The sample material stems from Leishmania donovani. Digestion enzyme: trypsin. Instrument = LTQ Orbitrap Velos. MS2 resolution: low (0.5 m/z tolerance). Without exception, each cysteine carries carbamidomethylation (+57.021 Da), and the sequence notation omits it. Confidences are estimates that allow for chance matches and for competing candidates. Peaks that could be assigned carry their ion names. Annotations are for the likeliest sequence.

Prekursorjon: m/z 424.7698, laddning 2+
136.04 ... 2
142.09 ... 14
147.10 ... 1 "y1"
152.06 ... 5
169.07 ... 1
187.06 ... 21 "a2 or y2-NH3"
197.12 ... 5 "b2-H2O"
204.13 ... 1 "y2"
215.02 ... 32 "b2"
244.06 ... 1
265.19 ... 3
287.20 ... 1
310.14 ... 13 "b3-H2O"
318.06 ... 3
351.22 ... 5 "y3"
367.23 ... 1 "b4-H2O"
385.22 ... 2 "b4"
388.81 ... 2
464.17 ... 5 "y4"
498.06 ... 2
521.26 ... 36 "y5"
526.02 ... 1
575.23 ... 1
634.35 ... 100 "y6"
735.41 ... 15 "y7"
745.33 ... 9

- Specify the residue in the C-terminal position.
  Residue: lysine (K).

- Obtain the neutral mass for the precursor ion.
  847.525 Da = 2 × (m/z − 1.00728).

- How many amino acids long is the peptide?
  A total of 8 residues.

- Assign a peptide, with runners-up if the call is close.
  ITIGLFGK (prob. 99%)

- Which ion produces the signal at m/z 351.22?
  m/z 351.22 is labelled y3, which refers to the last 3 residues (FGK), charge 1+.

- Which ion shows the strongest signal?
  mz=634.35; ion=y6; description=the last 6 residues (IGLFGK), charge 1+

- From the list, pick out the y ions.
  y1, y2, y3, y4, y5, y6 and y7.

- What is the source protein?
  Peptidyl-prolyl cis-trans isomerase (CGC20_20290, A0A3S5H5N2), residues 43 to 50; number of other genes with the same peptide: 1.